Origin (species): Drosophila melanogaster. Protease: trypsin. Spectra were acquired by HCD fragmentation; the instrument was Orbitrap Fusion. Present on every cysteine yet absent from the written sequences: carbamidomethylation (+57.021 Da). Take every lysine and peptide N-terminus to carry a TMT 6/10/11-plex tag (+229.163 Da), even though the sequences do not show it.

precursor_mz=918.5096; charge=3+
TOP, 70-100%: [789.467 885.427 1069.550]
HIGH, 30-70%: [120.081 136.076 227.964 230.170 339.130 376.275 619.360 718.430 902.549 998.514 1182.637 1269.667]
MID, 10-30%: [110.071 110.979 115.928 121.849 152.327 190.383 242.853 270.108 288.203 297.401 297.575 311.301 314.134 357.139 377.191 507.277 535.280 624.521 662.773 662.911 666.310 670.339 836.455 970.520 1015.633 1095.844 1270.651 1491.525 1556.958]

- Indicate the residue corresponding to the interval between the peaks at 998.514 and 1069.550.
  The difference is 71.036, which corresponds to alanine (A), residue mass 71.037.

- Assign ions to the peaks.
  m/z 376.275: y1 +K
m/z 619.360: y3 +NE
m/z 718.430: y4 +V
m/z 789.467: y5 +A
m/z 902.549: y6 +I
m/z 1015.633: y7 +L
m/z 507.277: b2 +YN
m/z 670.339: b3 +Y
m/z 885.427: b5 +TN
m/z 998.514: b6 +I
m/z 1069.550: b7 +A
m/z 1182.637: b8 +L
m/z 1269.667: b9 +S
m/z 970.520: a6
m/z 270.108: internal PDG
m/z 357.139: internal SPDG
m/z 136.076: imm. Y
m/z 230.170: intact tag

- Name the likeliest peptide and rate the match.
  YNYTNIALSPDGSLLIAVNEK
Certainty: 99%